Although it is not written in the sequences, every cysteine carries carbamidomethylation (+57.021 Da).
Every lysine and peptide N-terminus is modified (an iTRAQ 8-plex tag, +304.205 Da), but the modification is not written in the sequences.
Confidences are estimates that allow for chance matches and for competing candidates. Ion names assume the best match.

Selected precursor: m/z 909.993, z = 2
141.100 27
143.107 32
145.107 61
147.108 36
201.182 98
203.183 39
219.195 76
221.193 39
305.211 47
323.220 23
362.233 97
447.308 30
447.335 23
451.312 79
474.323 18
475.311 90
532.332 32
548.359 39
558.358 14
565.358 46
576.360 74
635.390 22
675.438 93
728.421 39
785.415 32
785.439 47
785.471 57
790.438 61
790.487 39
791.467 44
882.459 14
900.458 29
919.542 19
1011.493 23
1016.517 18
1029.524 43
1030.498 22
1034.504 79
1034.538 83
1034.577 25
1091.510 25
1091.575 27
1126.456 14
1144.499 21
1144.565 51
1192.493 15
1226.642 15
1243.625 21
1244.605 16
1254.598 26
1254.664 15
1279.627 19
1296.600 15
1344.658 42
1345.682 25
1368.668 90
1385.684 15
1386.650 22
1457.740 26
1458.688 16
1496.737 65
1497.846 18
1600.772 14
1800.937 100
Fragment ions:
305.21 → intact tag
362.23 → b1
451.31 → y1
475.31 → b2
558.36 → b3-H2O
565.36 → y2
576.36 → b3
675.44 → b4
728.42 → y3
785.44 → y4
882.46 → y5-H2O
900.46 → y5
1011.49 → y6-H2O
1016.52 → b7-H2O
1029.52 → y6
1034.54 → b7
1144.57 → y7
1243.63 → y8
1254.60 → b9
1344.66 → y9
1368.67 → b10
1457.74 → y10
Proposed sequence: GLTVDEDGYNK (99%)
Chemical formula: C65[13C]14H127N19[15N]2O27
Calculated mass: 1817.9621 Da
Explained intensity: 43%
Cleavages seen: 10 of 10
Observed mass: 1817.971 Da
Residues the ladder does not order: none

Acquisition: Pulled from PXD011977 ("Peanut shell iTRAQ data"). Sample species: Arachis hypogaea. The sample: run type: fraction series; material: shell; extract: high-pH reversed-phase peptide fraction; itraq channels: mixed treatment conditions. The protein sample was treated with trypsin for digestion. Spectra were acquired on TripleTOF 5600.